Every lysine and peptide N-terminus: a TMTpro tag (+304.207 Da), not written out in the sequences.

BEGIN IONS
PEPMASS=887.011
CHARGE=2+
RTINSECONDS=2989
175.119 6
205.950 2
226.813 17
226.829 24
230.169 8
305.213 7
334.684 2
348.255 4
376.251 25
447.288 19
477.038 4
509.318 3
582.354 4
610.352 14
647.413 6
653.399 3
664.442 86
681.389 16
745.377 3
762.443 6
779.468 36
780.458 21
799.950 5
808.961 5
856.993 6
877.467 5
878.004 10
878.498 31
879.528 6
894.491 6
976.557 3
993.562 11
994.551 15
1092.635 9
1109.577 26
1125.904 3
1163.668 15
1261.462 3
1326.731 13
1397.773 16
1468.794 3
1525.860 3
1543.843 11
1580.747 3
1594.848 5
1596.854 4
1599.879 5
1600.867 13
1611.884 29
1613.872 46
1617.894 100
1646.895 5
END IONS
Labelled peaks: y1 +R 175.119 | y3 +GK 664.442 | y4 +D 779.468 | y5 +D 894.491 | y6 +V 993.562 | y7 +V 1092.635 | y8 +A 1163.668 | y9 +Y 1326.731 | y10 +A 1397.773 | b1 +A 376.251 | b2 +A 447.288 | b3 +Y 610.352 | b4 +A 681.389 | b5 +V 780.458 | b6 +V 879.528 | b7 +D 994.551 | b8 +D 1109.577 | b10^2 +GK 799.950 | y3-17 647.413 | y5-17 877.467 | b5-18 762.443 | a1 348.255 | a3 582.354 | precursor-18^2 878.004 | precursor-17^2 878.498 | cleaved tag 305.213
Top candidate: AAYAVVDDGKR (99%)
PTMs: only the fixed ones
Chemical formula: C66[13C]14H131N17[15N]4O23
Explained intensity: 57%
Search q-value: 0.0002
Observed mass: 1772.007 Da

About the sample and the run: Cleavage enzyme: trypsin. MS instrument: Orbitrap Fusion Lumos.